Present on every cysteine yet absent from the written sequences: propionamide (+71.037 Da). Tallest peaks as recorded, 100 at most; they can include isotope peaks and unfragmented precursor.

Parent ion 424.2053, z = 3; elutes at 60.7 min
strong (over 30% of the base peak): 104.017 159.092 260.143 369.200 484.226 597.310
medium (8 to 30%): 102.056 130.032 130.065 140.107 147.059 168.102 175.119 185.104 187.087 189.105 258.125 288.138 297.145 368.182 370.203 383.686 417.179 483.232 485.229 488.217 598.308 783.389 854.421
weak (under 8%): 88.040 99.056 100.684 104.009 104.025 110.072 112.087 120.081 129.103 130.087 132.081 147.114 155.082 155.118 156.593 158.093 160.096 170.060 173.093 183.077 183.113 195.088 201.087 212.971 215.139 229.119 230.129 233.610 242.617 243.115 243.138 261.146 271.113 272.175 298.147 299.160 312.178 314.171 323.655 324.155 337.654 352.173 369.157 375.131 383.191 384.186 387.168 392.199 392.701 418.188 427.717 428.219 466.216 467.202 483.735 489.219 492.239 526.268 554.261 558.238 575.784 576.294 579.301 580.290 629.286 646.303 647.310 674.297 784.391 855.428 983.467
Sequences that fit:
1. CLEAWLDGHR (0.99)
Elemental formula: C55H83N17O16S | Monoisotopic mass: 1269.5924 Da | Precursor error: +1.3 ppm | Share of listed intensity explained: 68% | Bond coverage: 8 of 9 | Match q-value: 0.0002 | Protein match: 3-hydroxyanthranilate 3,4-dioxygenase (HAAO, Q0VCA8) | Position in protein: 182-191 | Residues whose order the peaks leave open: C1-L2
Peak annotations: 88.04: immonium D, 102.06: immonium E, 110.07: immonium H, 112.09: immonium R-NH3, 147.06: a1, 156.59: y2^2+, 158.09: y1-NH3, 159.09: immonium W, 160.10: immonium W isotope, 173.09: internal EA-CO, 175.12: y1, 183.08: internal EA-H2O, 185.10: y3^2+, 195.09: internal GH, 201.09: internal EA, 229.12: internal LD, 230.13: internal AW-CO, 233.61: y4-H2O^2+, 242.62: y4^2+, 258.13: internal AW, 260.14: a2, 261.15: a2 isotope, 288.14: b2, 299.16: y5^2+, 312.18: y2, 314.17: internal LEA, 352.17: y3-NH3, 369.16: internal EAW-H2O, 369.20: y3, 370.20: y3 isotope, 383.19: y6-H2O^2+, 383.69: y6-NH3^2+, 384.19: y6-NH3^2+ isotope, 387.17: internal EAW, 392.20: y6^2+, 392.70: y6^2+ isotope, 417.18: b3, 427.72: y7^2+, 428.22: y7^2+ isotope, 466.22: y4-H2O, 467.20: y4-NH3, 483.23: y8-H2O^2+, 483.74: y8-H2O^2+ isotope, 484.23: y4, 485.23: y4 isotope, 488.22: b4, 489.22: b4 isotope, 492.24: y8^2+, 579.30: y5-H2O, 580.29: y5-NH3, 597.31: y5, 598.31: y5 isotope, 646.30: a5, 647.31: a5 isotope, 674.30: b5, 783.39: y6, 784.39: y6 isotope, 854.42: y7, 855.43: y7 isotope, 983.47: y8

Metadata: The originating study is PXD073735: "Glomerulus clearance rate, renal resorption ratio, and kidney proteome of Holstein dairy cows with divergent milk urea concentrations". Organism: Bos taurus. Digestion: trypsin. Instrument = Q Exactive HF.